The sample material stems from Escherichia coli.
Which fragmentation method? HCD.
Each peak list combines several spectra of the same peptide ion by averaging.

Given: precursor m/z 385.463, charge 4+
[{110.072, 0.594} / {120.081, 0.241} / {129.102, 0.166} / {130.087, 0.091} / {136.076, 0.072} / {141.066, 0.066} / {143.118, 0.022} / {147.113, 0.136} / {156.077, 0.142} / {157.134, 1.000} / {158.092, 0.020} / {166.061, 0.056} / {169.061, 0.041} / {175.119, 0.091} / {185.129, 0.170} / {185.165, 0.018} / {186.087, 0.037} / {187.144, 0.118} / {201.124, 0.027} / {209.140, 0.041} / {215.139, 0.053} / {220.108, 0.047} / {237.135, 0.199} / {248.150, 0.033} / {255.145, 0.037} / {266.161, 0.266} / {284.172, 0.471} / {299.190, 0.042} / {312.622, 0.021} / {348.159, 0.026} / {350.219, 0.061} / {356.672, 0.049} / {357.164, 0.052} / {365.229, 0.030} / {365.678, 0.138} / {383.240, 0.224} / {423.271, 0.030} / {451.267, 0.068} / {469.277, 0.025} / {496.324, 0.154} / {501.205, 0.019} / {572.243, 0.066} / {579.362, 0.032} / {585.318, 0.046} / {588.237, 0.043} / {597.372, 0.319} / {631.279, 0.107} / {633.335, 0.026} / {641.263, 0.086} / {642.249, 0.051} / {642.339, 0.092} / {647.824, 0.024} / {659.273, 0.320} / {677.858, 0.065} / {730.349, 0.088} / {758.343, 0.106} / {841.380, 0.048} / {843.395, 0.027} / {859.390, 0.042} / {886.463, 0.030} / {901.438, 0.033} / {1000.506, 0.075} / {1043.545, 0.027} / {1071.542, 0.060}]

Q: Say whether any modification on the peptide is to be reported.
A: No, there is none to report.

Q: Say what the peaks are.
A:
- y1 +K, 147.11
- y2 +H, 284.17
- y3 +V, 383.24
- y4 +L, 496.32
- y5 +T, 597.37
- y5^2, 299.19
- y10^2, 585.32
- y11^2 +N, 642.34
- y12^2 +A, 677.86
- b2 +AI, 185.13
- b8, 843.40
- y1-H2O, 129.10
- y1-NH3, 130.09
- y2-H2O, 266.16
- y3-H2O, 365.23
- y5-H2O, 579.36
- y11-H2O^2, 633.34
- a2, 157.13
- int(AN-CO), 158.09
- int(AN), 186.09
- int(TL-CO), 187.14
- int(VT), 201.12
- int(VH-CO), 209.14
- int(TL), 215.14
- int(VH), 237.14
- int(LVH), 350.22
- int(TLVH), 451.27
- int(NDRD), 501.21
- imm. H, 110.07

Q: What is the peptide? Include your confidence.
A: AIANDRDSVTLVHK (confidence 99%)

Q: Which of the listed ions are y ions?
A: y1, y2, y3, y4, y5, y10, y11 and y12.

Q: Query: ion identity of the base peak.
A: The ion observed at m/z 157.134 is a2. It represents the first 2 residues (AI), charge 1+, minus CO.

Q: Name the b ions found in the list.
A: b2 and b8.

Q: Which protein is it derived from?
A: Isocitrate dehydrogenase [NADP] (icd, P08200), residues 217 to 230.